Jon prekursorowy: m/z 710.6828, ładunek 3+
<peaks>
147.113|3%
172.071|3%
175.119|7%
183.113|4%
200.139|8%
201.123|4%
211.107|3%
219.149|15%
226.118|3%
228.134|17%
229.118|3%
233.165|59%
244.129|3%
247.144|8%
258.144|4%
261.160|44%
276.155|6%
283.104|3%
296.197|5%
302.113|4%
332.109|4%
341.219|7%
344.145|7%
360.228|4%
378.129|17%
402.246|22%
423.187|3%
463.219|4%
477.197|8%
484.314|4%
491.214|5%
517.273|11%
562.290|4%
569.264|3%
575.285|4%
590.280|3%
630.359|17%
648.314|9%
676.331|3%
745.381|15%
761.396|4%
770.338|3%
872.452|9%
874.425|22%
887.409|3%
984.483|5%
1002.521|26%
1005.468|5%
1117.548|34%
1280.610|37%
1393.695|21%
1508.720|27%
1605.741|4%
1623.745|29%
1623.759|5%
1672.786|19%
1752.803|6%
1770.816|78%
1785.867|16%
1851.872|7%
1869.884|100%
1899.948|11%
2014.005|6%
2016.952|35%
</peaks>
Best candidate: IFVFDDLYDKEDLDNLR (prob. 99%)
PTMs: none
Molecular formula: C97H144N22O32
Calculated monoisotopic mass: 2129.0317 Da
Share of listed intensity explained: 81%
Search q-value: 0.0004
Protein match: Prolyl 4-hydroxylase alpha subunit Fe(2+) 2OG dioxygenase domain-containing protein (NEMVEDRAFT_v1g240746, A7RUA0)
Residues: 303-319
Taxon: Nematostella vectensis
Observed mass: 2129.027 Da
Identified fragments: y1 175.119; internal NL-CO 200.139; internal DL-CO 201.123; internal FV-CO 219.149; internal NL 228.134; internal DL 229.118; a2 233.165; internal DK 244.129; internal FV 247.144; internal KE 258.144; b2 261.160; internal DDL 344.145; b3 360.228; internal FDD 378.129; y3 402.246; internal VFDD 477.197; internal FDDL 491.214; y4 517.273; y5 630.359; y6 745.381; y7 874.425; y8 1002.521; y9 1117.548; y10 1280.610; y11 1393.695; y12 1508.720; y13-H2O 1605.741; y13 1623.745; y14-H2O 1752.803; y14 1770.816; y15-H2O 1851.872; y15 1869.884; y16 2016.952

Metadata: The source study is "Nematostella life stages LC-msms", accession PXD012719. The sample material stems from Nematostella vectensis. The peptides come from proteins digested with trypsin. Analysis was carried out on Q Exactive. The peak lists were processed by MaxQuant, which moves fragments of known charge to their 1+ m/z.